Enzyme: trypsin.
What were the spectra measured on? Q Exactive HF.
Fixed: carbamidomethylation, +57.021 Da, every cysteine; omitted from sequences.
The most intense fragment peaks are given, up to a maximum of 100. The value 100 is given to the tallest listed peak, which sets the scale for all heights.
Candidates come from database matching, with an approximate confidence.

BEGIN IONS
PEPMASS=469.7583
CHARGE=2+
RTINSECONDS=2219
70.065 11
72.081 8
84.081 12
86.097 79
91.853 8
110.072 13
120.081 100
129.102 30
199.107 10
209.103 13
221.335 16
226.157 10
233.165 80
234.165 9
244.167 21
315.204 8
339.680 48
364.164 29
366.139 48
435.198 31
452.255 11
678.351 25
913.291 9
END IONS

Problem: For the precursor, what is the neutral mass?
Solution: By the relation M = (m/z − 1.00728) × 2, M is 937.502 Da.

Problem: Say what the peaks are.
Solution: {"70.065": "Imm-P", "84.081": "Imm-K-NH3", "86.097": "Imm-L/I", "110.072": "Imm-H", "120.081": "Imm-F", "129.102": "y1-H2O", "209.103": "int(HA)", "233.165": "a2", "244.167": "y2", "315.204": "y3", "339.680": "y6(2+)", "435.198": "int(PEHA)", "452.255": "y4", "678.351": "y6"}

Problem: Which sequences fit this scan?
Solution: LFPEHAPK 0.99

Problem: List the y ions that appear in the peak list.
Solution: y2, y3, y4 and y6.

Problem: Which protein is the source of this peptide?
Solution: peptidylprolyl isomerase (SPD_1367, A0A0H2ZLJ0, Streptococcus pneumoniae), residues 299 to 306.